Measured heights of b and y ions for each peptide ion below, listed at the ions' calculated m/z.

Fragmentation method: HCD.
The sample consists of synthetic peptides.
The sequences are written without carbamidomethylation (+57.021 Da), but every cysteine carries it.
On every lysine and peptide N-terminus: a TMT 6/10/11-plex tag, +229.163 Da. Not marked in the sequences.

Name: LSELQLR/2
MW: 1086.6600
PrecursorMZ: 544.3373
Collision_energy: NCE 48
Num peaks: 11
175.119 65 y1
288.203 9 y2
343.254 20 b1
416.262 5 y3
430.286 24 b2
529.346 22 y4
559.329 100 b3
658.388 3 y5
672.413 31 b4
745.420 12 y6
800.472 8 b5

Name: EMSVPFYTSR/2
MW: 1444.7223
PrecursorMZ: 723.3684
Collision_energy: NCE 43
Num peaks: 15
175.119 62 y1
262.151 16 y2
359.213 62 b1
363.199 9 y3
490.253 41 b2
526.262 7 y4
577.285 100 b3
673.330 4 y5
676.354 92 b4
770.383 31 y6
773.406 9 b5
869.452 7 y7
920.475 15 b6
956.484 10 y8
1087.524 12 y9

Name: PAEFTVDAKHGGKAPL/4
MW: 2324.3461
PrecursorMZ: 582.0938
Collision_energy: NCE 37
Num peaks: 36
132.102 8 y1
229.155 56 y2
300.192 4 y3
386.250 11 y6^2
398.260 21 b2
422.608 4 y8^3
446.287 59 y9^3
454.779 43 y7^2
484.629 15 y10^3
517.652 12 y11^3
518.961 17 b10^3
527.303 100 b3
537.968 21 b11^3
551.335 11 y12^3
556.975 5 b12^3
600.357 7 y13^3
633.408 25 y8^2
667.051 6 y15^3
668.927 39 y9^2
674.371 63 b4
676.061 17 b13^3
699.740 20 b14^3
709.408 84 b9^2
714.471 19 y5
726.440 70 y10^2
771.493 72 y6
775.419 44 b5
775.975 35 y11^2
777.938 13 b10^2
826.498 17 y12^2
874.487 6 b6
900.033 11 y13^2
908.552 22 y7
989.514 30 b7
1000.073 5 y15^2
1060.551 6 b8

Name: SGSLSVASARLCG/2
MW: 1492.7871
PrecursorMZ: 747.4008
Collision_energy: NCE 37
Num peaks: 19
236.070 87 y2
317.202 63 b1
374.224 26 b2
461.256 66 b3
573.327 100 b10^2
574.340 60 b4
576.292 20 y5
661.372 100 b5
663.324 32 y6
709.885 40 b12^2
734.361 57 y7
760.440 91 b6
831.477 91 b7
833.430 35 y8
918.509 49 b8
920.462 73 y9
1033.546 44 y10
1120.578 25 y11
1177.599 48 y12

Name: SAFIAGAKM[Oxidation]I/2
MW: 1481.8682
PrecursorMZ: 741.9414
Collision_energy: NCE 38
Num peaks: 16
317.202 54 b1
388.239 68 b2
535.308 100 b3
602.876 58 b8^2
636.395 5 y3
648.392 66 b4
676.394 7 b9^2
707.432 2 y4
719.429 44 b5
764.454 9 y5
776.450 22 b6
835.491 10 y6
847.488 25 b7
948.575 5 y7
1095.643 3 y8
1166.681 3 y9

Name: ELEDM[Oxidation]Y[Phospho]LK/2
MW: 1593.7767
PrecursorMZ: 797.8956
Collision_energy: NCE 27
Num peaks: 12
359.213 51 b1
376.276 74 y1
472.297 28 b2
601.339 43 b3
716.366 100 b4
732.389 7 y3
863.402 8 b5
879.425 55 y4
994.452 23 y5
1123.494 13 y6
1219.516 14 b7
1236.578 24 y7

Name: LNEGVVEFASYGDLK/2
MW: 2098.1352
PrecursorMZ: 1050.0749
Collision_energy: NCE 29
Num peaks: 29
343.254 22 b1
376.276 29 y1
457.297 11 b2
489.360 100 y2
586.340 29 b3
604.387 7 y3
643.361 10 b4
661.408 20 y4
742.430 36 b5
824.472 13 y5
841.498 31 b6
878.951 1 y14^2
911.504 24 y6
970.541 32 b7
982.541 18 y7
1117.609 17 b8
1129.609 23 y8
1188.646 15 b9
1258.652 23 y9
1275.678 6 b10
1357.720 19 y10
1438.742 5 b11
1456.788 2 y11
1495.763 2 b12
1513.810 16 y12
1610.790 36 b13
1642.853 3 y13
1723.874 8 b14
1756.896 8 y14

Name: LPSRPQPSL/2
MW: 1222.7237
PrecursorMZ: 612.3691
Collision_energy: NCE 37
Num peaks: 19
132.102 3 y1
219.134 10 y2
316.187 58 y3
342.224 10 b4^2
343.254 100 b1
390.750 4 b5^2
440.307 1 b2
444.245 1 y4
454.779 13 b6^2
503.306 3 b7^2
527.339 6 b3
541.298 9 y5
546.822 8 b8^2
683.440 4 b4
697.399 1 y6
780.493 1 b5
784.431 2 y7
881.484 71 y8
908.552 2 b6

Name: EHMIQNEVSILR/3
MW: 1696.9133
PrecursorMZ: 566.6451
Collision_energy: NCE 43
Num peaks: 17
175.119 19 y1
248.639 16 b2^2
288.203 6 y2
314.160 9 b3^2
359.213 39 b1
370.702 2 b4^2
401.287 4 y3
434.731 2 b5^2
488.319 17 y4
496.272 100 b2
587.388 14 y5
627.312 33 b3
716.430 6 y6
740.396 8 b4
830.473 10 y7
958.532 5 y8
1071.616 1 y9

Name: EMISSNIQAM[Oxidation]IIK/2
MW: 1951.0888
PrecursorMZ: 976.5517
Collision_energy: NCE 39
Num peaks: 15
359.213 70 b1
376.276 100 y1
489.360 53 y2
490.253 85 b2
602.444 24 y3
603.337 58 b3
690.369 33 b4
777.401 20 b5
820.516 4 y5
891.444 58 b6
948.575 3 y6
1004.528 31 b7
1132.587 24 b8
1203.624 14 b9
1350.660 3 b10

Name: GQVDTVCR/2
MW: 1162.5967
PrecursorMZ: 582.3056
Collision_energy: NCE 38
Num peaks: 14
175.119 58 y1
287.192 14 b1
335.150 9 y2
415.250 23 b2
434.218 4 y3
514.319 17 b3
535.266 100 y4
629.346 97 b4
650.293 8 y5
730.393 47 b5
749.361 9 y6
829.462 29 b6
877.420 5 y7
989.492 17 b7